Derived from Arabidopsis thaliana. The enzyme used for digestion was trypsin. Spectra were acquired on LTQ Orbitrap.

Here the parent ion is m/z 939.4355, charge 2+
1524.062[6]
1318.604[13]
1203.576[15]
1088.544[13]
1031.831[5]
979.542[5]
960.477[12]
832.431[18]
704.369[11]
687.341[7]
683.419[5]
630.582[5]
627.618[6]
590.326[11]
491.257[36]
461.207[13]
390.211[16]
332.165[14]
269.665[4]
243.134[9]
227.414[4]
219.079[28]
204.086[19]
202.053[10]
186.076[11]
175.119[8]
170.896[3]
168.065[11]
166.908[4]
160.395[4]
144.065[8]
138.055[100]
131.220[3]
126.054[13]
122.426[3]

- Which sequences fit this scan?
  - AM[Oxidation]LEVDDQQQNVTSQR, probability 0.99

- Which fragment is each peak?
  {"175.119": "y(1)", "219.079": "b(2)", "243.134": "internal LE", "332.165": "b(3)", "390.211": "y(3)", "461.207": "b(4)", "491.257": "y(4)", "590.326": "y(5)", "687.341": "y(6)-NH3", "704.369": "y(6)", "832.431": "y(7)", "960.477": "y(8)", "1088.544": "y(9)", "1203.576": "y(10)", "1318.604": "y(11)"}

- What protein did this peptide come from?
  SH3 domain-containing protein 1 (SH3P1, Q9C865), residues 213 to 228; the same sequence is also encoded elsewhere (other genes: 3).

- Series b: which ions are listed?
  b2, b3 and b4.

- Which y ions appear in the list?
  y1, y3, y4, y5, y6, y7, y8, y9, y10 and y11.

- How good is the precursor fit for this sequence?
  Referenced to the computed m/z of 939.4365, the error is -1.1 ppm.